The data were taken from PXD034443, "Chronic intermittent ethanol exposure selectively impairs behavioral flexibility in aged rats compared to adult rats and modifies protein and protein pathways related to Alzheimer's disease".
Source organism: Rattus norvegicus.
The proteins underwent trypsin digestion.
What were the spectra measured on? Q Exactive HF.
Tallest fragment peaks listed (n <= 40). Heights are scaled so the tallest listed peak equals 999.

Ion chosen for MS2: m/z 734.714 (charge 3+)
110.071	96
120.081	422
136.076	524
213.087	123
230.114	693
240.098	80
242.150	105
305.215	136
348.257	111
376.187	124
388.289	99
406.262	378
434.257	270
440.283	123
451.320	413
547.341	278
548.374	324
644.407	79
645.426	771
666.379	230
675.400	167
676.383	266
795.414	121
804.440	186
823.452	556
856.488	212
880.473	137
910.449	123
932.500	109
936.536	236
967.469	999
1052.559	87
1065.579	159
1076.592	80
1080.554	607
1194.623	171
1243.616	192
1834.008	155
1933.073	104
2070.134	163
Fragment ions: y2 +PN (230.114), b1 +[+304.2071]-T (406.262), b3 +PY (666.379), b4 +E (795.414), b5 +D (910.449), b6 +G (967.469), b7 +L (1080.554), b8 +Y (1243.616), y2-NH3 (213.087), a7 (1052.559), internal-IQ (242.150), internal-LFD (376.187), immonium F (120.081), immonium Y (136.076), whole tag (305.215)
Hits:
1. [+304.2071]-TPYEDGLYLFDIQLPN, probability 99%
Modifications: a TMTpro tag on the N-terminus; Elemental formula: C97[13C]7H153N19[15N]2O31; Theoretical neutral mass: 2201.1217 Da; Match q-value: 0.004; Taxon: Rattus norvegicus; Peptide ends: one end was not made by the enzyme; Residues whose order the peaks leave open: P2-Y3, L9-L14, P15-N16